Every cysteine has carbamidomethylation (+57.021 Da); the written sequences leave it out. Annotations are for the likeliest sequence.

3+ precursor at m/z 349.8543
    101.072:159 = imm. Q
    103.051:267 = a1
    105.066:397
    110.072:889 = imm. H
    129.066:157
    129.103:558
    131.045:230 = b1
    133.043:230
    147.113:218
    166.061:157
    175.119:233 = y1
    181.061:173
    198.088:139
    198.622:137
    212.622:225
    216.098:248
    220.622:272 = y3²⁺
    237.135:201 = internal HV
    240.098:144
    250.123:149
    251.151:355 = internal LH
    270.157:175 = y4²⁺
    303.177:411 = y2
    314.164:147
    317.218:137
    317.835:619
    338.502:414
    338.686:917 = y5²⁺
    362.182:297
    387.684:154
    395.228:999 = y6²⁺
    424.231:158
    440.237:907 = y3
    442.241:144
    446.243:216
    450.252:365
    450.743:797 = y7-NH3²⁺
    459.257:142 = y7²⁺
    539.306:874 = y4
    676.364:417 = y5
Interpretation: (+43.01)-SQLHVHQR (confident)
Elemental formula: C43H70N18O13 | Monoisotopic mass: 1046.5370 Da | Matched intensity: 60% | Observed mass: 1046.541 Da

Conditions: The material is from Homo sapiens. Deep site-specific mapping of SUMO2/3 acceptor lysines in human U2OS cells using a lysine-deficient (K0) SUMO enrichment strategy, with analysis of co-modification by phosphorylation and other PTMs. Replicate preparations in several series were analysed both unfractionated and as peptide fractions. Sample conditions: strain: U2OS; material: cells; method: Q Exactive HF; fraction: F3. Proteins were digested with trypsin. MS2 fragmentation method: HCD.